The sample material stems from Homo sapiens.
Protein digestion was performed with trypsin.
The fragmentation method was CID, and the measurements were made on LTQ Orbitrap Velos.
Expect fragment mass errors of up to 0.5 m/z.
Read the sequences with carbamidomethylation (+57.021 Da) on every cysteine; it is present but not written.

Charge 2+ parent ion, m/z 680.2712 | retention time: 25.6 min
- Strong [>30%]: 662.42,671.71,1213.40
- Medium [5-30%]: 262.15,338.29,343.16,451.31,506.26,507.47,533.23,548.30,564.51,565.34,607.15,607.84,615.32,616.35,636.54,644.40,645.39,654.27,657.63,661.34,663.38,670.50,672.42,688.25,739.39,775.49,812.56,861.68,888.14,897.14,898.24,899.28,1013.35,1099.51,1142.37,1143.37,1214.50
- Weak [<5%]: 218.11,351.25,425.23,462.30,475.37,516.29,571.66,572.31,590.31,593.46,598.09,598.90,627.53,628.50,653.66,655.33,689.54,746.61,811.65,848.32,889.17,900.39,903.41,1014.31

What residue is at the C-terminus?
Glutamine, i.e. Q.

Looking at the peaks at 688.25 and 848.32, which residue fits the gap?
They sit 160.07 apart, and that matches cysteine (C) with carbamidomethylation (residue mass 160.03).

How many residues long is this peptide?
Its length is 11 residues.

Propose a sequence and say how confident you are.
TWHSCPEDEAQ [very strong]

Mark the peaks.
y2 218.11
b3 425.23
b10(2+) 607.15
b5-H2O 654.27
p-H2O(2+) 671.71
y6 688.25
y7 848.32
b7 898.24
b8 1013.35
b8 isotope 1014.31
b9 1142.37
b9 isotope 1143.37
b10 1213.40
b10 isotope 1214.50

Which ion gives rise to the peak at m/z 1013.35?
mz=1013.35; ion=b8; description=the first 8 residues (TWHSCPED), charge 1+

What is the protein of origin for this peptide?
Chromobox protein homolog 3 (CBX3, Q13185), residues 173 to 183.

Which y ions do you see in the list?
y2, y6 and y7.